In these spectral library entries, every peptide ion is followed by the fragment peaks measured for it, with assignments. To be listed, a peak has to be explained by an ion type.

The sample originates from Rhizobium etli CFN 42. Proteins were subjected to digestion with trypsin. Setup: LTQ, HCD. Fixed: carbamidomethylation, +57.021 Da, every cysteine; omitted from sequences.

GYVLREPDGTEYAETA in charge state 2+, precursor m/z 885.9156
(136.08 55) (Imm-Y)
(173.09 11) (y2-18)
(185.09 6) (internal PD-28)
(191.10 47) (y2)
(193.10 15) (a2)
(201.09 15) (internal AE)
(207.11 7) (internal YA-28)
(213.09 17) (internal PD)
(221.09 13) (b2)
(231.10 8) (internal TE)
(235.11 14) (internal YA)
(302.14 26) (y3-18)
(320.16 17) (b3)
(364.15 10) (internal EYA)
(373.17 13) (y4-18)
(589.35 17) (b5)
(600.29 11) (b11-18(2+))
(609.30 12) (b11(2+))
(690.39 7) (a6)
(690.83 9) (b12(2+))
(718.39 21) (b6)
(726.35 12) (b13(2+))
(930.47 31) (b8)
(987.49 6) (b9)
(1060.54 6) (a10)
(1070.53 8) (b10-18)
(1088.54 19) (b10)
(1189.58 12) (a11)
(1199.57 7) (b11-18)
(1217.58 100) (b11)
(1338.58 8) (y12)
(1352.65 16) (a12)
(1380.65 43) (b12)
(1423.68 19) (a13)
(1451.68 42) (b13)
(1552.73 8) (a14)
(1580.73 31) (b14)
Confidence: 99%

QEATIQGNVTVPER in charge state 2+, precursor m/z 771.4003
(175.12 32) (y1)
(230.11 12) (a2)
(240.10 14) (b2-18)
(241.08 9) (b2-17)
(242.15 4) (internal IQ)
(258.11 18) (b2)
(311.14 9) (b3-18)
(312.12 10) (b3-17)
(329.15 15) (b3)
(384.19 7) (y3-17)
(401.22 86) (y3)
(412.18 19) (b4-18)
(413.17 14) (b4-17)
(430.19 10) (b4)
(500.28 11) (y4)
(525.27 4) (b5-18)
(601.33 28) (y5)
(653.33 4) (b6-18)
(700.40 7) (y6)
(762.40 38) (precursor-18(2+))
(814.44 8) (y7)
(871.46 75) (y8)
(941.48 3) (b9)
(982.50 18) (y9-17)
(999.52 100) (y9)
(1112.61 37) (y10)
(1123.58 3) (b11-18)
(1213.65 29) (y11)
(1284.69 35) (y12)
Confidence: 99%

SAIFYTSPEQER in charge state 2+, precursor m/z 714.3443
(120.08 10) (Imm-F)
(131.08 6) (a2)
(136.08 6) (Imm-Y)
(159.08 11) (b2)
(175.12 19) (y1)
(233.17 9) (internal IF-28)
(261.16 7) (internal IF)
(272.16 44) (b3)
(283.14 13) (internal FY-28)
(304.16 3) (y2)
(311.14 7) (internal FY)
(391.23 5) (a4)
(401.22 4) (b4-18)
(419.23 9) (b4)
(432.22 6) (y3)
(569.76 4) (y9-18(2+))
(641.29 5) (y5-17)
(658.32 44) (y5)
(665.33 4) (b6-18)
(745.35 52) (y6)
(846.40 100) (y7)
(991.45 7) (y8-18)
(1009.46 100) (y8)
(1138.52 5) (y9-18)
(1156.53 80) (y9)
(1269.61 4) (y10)
Confidence: 99%

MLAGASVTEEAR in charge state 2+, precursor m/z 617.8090
(175.12 16) (y1)
(183.11 3) (internal VT-18)
(201.12 10) (internal VT)
(203.10 6) (internal TE-28)
(217.14 75) (a2)
(231.10 5) (internal TE)
(245.13 30) (b2)
(246.16 6) (y2)
(316.17 9) (b3)
(504.24 5) (y4)
(605.29 20) (y5)
(704.36 12) (y6)
(791.39 38) (y7)
(862.43 12) (y8)
(919.45 49) (y9)
(972.48 4) (y10-18)
(990.49 100) (y10)
(1103.57 7) (y11)
Confidence: 99%